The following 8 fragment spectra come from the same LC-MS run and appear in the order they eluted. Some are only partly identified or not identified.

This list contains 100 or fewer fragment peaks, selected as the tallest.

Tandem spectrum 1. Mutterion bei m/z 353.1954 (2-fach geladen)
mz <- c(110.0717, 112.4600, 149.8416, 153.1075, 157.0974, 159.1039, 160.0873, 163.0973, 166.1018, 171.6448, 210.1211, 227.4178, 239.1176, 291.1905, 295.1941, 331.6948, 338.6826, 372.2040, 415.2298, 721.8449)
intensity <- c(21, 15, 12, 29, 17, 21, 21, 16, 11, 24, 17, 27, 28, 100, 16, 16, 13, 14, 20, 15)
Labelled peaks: none
Top candidate: unidentified

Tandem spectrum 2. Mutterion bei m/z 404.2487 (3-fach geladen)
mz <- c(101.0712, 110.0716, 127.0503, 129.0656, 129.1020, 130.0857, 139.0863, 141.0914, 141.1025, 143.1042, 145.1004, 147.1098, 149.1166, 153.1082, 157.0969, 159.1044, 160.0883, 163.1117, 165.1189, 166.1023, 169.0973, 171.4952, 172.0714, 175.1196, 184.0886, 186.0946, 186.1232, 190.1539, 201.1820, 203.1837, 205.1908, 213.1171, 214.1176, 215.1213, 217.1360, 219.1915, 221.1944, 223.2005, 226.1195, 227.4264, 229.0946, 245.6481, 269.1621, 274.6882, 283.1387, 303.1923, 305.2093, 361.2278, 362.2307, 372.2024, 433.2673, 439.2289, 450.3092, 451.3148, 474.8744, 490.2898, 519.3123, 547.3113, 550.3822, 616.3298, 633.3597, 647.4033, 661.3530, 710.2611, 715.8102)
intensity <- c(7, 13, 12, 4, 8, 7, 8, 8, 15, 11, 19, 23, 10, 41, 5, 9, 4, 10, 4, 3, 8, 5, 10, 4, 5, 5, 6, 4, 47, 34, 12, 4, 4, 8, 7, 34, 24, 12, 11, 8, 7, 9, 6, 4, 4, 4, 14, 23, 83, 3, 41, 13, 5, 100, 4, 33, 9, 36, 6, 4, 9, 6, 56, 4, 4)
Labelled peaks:
* 451.3148 = y1 +K[iTRAQ8plex]
* 550.3822 = y2 +V
* 361.2278 = y4(2+) +GN
* 362.2307 = b1 +[iTRAQ8plex]-G
* 433.2673 = b2 +A
* 490.2898 = b3 +G
* 547.3113 = b4 +G
* 661.3530 = b5 +N
* 647.4033 = y3-17
* 519.3123 = a4
* 633.3597 = a5
* 101.0712 = int AG-28
* 129.0656 = int AG
* 172.0714 = int GN
* 186.1232 = int NV-28
* 214.1176 = int NV
* 305.2093 = whole tag
Top candidate: [iTRAQ8plex]-GAGGNVK[iTRAQ8plex], 0.90

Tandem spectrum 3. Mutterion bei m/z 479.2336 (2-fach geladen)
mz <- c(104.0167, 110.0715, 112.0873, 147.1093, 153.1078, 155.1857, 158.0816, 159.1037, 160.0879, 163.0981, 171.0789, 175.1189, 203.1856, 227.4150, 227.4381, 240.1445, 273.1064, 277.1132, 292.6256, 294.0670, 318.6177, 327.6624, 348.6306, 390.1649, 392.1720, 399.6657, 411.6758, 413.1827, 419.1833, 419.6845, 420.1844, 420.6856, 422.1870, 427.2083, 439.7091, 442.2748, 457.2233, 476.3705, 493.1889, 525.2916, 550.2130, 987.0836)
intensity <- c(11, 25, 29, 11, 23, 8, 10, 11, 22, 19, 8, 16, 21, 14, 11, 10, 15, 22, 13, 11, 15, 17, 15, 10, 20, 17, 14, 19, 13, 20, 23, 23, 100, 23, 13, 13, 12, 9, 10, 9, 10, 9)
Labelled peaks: none
Top candidate: no confident match

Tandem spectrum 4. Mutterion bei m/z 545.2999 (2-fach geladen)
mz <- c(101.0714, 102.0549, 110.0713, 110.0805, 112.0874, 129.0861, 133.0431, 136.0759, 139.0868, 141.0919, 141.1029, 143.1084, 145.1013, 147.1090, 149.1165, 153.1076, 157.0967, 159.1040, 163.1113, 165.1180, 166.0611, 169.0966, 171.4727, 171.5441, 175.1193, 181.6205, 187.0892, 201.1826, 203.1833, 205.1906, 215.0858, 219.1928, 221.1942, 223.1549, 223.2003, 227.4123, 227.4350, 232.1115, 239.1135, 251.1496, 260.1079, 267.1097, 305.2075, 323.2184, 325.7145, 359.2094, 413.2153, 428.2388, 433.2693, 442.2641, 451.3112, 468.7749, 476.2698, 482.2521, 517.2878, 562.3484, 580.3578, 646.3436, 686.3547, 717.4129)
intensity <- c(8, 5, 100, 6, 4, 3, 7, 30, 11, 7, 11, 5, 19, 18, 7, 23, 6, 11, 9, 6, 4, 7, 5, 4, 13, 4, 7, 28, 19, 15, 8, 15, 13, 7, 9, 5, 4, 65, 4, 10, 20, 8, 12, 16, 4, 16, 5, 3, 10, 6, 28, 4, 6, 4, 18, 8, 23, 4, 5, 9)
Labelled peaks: none
Top candidate: no confident match

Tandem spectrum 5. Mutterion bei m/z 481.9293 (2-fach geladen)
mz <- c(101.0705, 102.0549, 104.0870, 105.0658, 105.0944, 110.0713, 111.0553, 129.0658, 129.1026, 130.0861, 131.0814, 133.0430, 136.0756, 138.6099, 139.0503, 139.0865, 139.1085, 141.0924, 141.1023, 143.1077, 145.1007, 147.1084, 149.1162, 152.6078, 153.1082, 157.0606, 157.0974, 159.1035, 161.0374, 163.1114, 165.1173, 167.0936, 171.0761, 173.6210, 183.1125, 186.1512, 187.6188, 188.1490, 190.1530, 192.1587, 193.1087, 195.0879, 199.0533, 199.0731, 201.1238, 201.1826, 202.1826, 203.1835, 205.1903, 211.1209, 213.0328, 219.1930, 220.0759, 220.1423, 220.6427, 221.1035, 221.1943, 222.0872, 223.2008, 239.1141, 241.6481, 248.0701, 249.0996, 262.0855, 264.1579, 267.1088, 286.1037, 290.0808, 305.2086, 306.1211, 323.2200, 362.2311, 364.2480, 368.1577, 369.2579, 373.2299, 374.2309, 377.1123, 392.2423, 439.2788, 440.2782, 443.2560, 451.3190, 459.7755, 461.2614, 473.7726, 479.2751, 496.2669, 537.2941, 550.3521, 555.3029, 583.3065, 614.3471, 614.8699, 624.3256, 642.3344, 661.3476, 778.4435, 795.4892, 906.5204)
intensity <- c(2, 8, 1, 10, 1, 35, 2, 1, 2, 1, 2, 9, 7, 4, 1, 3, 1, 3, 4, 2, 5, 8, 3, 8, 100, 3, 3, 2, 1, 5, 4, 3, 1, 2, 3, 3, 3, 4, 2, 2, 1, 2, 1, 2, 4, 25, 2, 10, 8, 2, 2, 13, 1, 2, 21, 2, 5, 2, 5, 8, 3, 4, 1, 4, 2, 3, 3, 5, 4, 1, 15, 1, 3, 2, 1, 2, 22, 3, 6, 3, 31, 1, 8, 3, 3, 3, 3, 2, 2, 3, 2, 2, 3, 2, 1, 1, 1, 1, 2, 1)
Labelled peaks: none
Top candidate: no peptide assigned

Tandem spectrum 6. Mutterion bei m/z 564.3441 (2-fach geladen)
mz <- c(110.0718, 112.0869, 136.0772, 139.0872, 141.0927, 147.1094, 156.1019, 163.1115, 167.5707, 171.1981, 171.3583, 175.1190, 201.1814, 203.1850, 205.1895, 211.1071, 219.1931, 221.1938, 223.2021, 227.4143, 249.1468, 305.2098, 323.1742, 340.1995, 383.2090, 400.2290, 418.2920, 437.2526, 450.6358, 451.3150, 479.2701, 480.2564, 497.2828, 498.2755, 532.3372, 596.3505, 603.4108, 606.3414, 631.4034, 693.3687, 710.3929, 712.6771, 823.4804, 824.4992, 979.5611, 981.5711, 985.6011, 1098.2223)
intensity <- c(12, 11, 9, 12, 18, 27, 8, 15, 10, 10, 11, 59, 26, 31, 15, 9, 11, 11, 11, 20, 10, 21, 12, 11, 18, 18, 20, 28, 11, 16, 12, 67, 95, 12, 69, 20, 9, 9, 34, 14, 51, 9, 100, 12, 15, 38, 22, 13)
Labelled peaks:
* 175.1190 = y1 +R
* 400.2290 = y3 +PQ
* 497.2828 = y4 +P
* 249.1468 = y4(2+)
* 596.3505 = y5 +V
* 710.3929 = y6 +N
* 418.2920 = b1 +[iTRAQ8plex]-I
* 532.3372 = b2 +N
* 631.4034 = b3 +V
* 383.2090 = y3-17
* 479.2701 = y4-18
* 480.2564 = y4-17
* 693.3687 = y6-17
* 603.4108 = a3
* 112.0869 = R-17 immonium
* 305.2098 = whole tag
Top candidate: [iTRAQ8plex]-INVPPQR, 0.70; or something else, 0.30

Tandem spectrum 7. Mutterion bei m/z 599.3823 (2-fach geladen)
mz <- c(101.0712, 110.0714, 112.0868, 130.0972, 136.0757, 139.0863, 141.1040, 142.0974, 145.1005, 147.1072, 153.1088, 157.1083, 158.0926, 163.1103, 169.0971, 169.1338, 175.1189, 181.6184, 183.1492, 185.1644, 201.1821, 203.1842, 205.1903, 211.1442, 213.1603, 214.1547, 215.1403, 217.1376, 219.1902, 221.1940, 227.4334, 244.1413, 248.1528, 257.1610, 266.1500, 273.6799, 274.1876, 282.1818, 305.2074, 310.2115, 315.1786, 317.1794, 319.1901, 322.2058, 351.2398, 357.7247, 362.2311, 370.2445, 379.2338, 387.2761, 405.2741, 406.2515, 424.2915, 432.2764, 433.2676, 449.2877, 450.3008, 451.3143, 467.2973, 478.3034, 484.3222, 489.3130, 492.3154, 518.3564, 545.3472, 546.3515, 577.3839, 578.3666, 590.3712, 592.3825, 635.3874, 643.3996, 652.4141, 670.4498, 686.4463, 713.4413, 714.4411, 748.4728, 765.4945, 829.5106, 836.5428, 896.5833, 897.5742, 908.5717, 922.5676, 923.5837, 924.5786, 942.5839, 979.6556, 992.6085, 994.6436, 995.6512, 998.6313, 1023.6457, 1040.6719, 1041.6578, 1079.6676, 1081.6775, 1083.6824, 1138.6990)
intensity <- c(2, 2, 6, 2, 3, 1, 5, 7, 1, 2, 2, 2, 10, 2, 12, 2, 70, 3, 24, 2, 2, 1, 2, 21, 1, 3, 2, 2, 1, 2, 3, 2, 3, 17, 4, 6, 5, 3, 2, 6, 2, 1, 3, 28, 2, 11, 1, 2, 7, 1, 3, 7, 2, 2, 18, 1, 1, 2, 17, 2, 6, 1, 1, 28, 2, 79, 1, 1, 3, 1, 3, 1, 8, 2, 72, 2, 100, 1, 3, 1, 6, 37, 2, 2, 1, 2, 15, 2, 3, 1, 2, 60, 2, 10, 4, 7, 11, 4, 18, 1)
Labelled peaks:
* 175.1189 = y1 +R
* 274.1876 = y2 +V
* 387.2761 = y3 +L
* 484.3222 = y4 +P
* 370.2445 = y7(2+) +ALA
* 836.5428 = y8 +P
* 362.2311 = b1 +[iTRAQ8plex]-G
* 643.3996 = b4 +PAL
* 714.4411 = b5 +A
* 924.5786 = b7 +PL
* 1023.6457 = b8 +V
* 157.1083 = y1-18
* 158.0926 = y1-17
* 257.1610 = y2-17
* 467.2973 = y4-17
* 686.4463 = a5
* 896.5833 = a7
* 995.6512 = a8
* 590.3712 = parent-18(2+)
* 282.1818 = int PAL
* 310.2115 = int PLV
* 112.0868 = R-17 immonium
Top candidate: [iTRAQ8plex]-GPALAPLVR, 0.65; or something else, 0.35

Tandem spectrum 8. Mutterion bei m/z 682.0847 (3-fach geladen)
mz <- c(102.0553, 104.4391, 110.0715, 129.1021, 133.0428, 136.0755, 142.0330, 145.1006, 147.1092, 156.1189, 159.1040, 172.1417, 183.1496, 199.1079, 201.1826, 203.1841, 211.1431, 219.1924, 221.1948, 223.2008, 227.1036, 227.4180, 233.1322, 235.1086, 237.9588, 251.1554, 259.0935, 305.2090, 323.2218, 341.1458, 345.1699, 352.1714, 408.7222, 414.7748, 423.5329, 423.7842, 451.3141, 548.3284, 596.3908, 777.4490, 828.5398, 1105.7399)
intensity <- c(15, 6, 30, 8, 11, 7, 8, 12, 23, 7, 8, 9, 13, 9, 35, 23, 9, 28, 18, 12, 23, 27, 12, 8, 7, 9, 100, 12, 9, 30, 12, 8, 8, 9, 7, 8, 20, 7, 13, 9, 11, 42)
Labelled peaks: none
Top candidate: unknown

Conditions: The sample was obtained from Capra hircus. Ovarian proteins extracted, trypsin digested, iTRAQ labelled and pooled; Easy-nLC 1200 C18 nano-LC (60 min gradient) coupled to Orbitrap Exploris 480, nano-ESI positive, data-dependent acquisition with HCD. Experimental condition: strain: Anhui white goat; material: ovary; itraq mix: prepubertal and pubertal ovaries. Proteolytic enzyme: trypsin.